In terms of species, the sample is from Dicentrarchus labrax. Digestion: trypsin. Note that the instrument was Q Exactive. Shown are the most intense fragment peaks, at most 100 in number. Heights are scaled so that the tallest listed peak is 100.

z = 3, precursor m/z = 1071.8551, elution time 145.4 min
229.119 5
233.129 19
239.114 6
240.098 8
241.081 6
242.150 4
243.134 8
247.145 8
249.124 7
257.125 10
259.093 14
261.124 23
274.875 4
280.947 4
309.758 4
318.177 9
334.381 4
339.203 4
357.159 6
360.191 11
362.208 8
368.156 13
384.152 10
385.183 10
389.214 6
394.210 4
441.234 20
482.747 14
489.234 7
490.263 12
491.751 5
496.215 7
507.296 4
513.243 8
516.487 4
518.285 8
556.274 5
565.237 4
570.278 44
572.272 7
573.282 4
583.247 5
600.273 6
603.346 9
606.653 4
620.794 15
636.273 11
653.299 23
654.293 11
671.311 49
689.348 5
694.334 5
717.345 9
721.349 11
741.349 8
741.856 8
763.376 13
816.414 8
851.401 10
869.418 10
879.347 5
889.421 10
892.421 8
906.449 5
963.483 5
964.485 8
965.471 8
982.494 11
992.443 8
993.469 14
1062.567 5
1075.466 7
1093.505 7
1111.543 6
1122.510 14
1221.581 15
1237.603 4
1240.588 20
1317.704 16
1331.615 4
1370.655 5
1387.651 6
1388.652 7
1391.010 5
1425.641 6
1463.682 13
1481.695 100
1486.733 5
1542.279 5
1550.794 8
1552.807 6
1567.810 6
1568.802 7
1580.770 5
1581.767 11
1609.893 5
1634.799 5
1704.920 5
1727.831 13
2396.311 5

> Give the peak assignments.
318.177: y3+, 389.214: y4+, 490.263: y5+, 603.346: y6+, 763.376: y7+, 892.421: y8+, 993.469: y9+, 1122.510: y10+, 1221.581: y11+, 1481.695: y13+, 741.349: y13++, 1580.770: y14+, 1727.831: y15+, 257.125: b2+, 385.183: b3+, 513.243: b4+, 600.273: b5+, 671.311: b6+, 869.418: b8+, 982.494: b9+, 1111.543: b10+, 1240.588: b11+, 1387.651: b12+, 1463.682: y13-H2O+, 239.114: b2-H2O+, 240.098: b2-NH3+, 368.156: b3-NH3+, 496.215: b4-NH3+, 583.247: b5-NH3+, 653.299: b6-H2O+, 851.401: b8-H2O+, 964.485: b9-H2O+, 965.471: b9-NH3+, 229.119: int VE, 233.129: int PY-CO, 241.081: int EE-H2O, 243.134: int LE, 247.145: int FV, 259.093: int EE, 261.124: int PY, 360.191: int VPY, 394.210: int FVF, 441.234: int PTLE, 489.234: int PYVE, 570.278: int PTLEE, 717.345: int PTLEEF, 741.856: y13++ iso1, 1388.652: b12+ iso1

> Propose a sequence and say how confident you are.
QQQQSAPTLEEFVFVPYVETEC(+57.02)LTANGK 99%

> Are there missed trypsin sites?
None present.